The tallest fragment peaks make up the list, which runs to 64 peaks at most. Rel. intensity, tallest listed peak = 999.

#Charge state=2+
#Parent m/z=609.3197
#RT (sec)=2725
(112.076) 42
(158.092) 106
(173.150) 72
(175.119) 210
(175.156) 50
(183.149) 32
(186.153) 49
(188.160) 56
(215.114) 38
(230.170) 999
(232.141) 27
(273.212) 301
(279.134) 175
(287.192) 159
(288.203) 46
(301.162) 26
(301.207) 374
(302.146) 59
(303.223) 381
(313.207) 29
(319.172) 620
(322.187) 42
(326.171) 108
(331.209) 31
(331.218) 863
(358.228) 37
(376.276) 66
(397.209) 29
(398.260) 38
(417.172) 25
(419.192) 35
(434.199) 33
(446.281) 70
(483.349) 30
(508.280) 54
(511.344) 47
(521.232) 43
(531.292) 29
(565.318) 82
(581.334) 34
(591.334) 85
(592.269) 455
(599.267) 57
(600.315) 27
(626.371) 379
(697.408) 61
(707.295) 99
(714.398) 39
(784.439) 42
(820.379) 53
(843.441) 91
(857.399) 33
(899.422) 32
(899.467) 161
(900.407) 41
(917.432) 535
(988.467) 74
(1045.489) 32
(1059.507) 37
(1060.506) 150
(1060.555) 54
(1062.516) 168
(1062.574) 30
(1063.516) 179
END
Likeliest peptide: (tmt)-APLDASDSGR
How sure: 0.99
Modified residues: a TMT 6/10/11-plex tag on the N-terminus | Calculated mass: 1216.6251 Da | Error: -0.2 ppm | Share of listed intensity explained: 60% | Cleavages seen: 9 of 9 | Order not fixed by the main ion series: none
Peak identities: 158.092 (y1-NH3) | 175.119 (y1) | 215.114 (y2-NH3) | 230.170 (whole tag) | 232.141 (y2) | 273.212 (a1) | 301.162 (y3-H2O) | 301.207 (b1) | 302.146 (y3-NH3) | 319.172 (y3) | 326.171 (internal PLD) | 397.209 (internal PLDA) | 398.260 (b2) | 417.172 (y4-NH3) | 434.199 (y4) | 483.349 (a3) | 511.344 (b3) | 521.232 (y5) | 592.269 (y6) | 599.267 (internal PLDASD) | 600.315 (parent-H2O 2+) | 626.371 (b4) | 697.408 (b5) | 707.295 (y7) | 784.439 (b6) | 820.379 (y8) | 899.422 (y9-H2O) | 899.467 (b7) | 900.407 (y9-NH3) | 917.432 (y9)

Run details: Organisms in this study: Homo sapiens and Bos taurus. The study maps C-terminal cyclic imide post-translational modifications in proteins and tests whether the E3 ligase adaptor cereblon recognises them as degrons. Proteomes of tissues (red blood cells, bovine lens) and human cell lines were profiled by TMT-labelled quantitative proteomics to see how cereblon regulates these modifications globally. Peptides were generated by digestion with trypsin. Instrument = Orbitrap Fusion Lumos; fragmentation = HCD.